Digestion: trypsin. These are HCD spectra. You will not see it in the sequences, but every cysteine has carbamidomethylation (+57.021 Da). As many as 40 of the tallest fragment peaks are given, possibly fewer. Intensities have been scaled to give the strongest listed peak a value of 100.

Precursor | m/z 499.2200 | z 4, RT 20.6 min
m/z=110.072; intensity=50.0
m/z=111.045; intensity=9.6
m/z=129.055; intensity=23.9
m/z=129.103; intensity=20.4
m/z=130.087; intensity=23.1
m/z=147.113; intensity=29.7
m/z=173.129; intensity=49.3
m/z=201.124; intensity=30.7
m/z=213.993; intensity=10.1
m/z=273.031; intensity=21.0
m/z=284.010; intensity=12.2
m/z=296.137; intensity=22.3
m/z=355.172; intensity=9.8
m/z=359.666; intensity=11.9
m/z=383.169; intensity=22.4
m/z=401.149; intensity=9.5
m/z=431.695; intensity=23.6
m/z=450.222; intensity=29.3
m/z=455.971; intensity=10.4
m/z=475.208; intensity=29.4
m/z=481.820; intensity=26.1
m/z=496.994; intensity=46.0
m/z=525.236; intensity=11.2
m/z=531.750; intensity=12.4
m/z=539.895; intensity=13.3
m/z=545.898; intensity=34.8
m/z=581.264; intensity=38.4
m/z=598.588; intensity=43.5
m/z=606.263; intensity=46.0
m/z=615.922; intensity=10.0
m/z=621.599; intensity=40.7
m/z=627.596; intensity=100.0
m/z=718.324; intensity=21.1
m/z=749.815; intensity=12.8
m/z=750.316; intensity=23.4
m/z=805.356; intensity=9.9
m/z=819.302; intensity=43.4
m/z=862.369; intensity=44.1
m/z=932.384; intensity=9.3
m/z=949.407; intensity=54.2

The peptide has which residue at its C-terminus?
K = lysine.

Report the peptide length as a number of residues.
It has 19 residues.

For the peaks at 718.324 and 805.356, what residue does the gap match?
Observed difference: 87.032. Matching residue: serine (S). Residue mass: 87.032.

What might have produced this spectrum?
- LSSAHSM[Oxidation]SDLSGSHMSSEK (99%)

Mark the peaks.
147.113 = y(1) | 450.222 = y(4) | 581.264 = y(5) | 718.324 = y(6) | 359.666 = y(6)++ | 805.356 = y(7) | 862.369 = y(8) | 431.695 = y(8)++ | 949.407 = y(9) | 475.208 = y(9)++ | 531.750 = y(10)++ | 749.815 = y(14)++ | 545.898 = y(15)+++ | 598.588 = y(17)+++ | 627.596 = y(18)+++ | 201.124 = b(2) | 932.384 = b(9) | 129.103 = y(1)-H2O | 130.087 = y(1)-NH3 | 173.129 = a(2) | 296.137 = internal-SAH | 383.169 = internal-SSAH | 110.072 = immonium H

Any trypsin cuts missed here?
None were missed.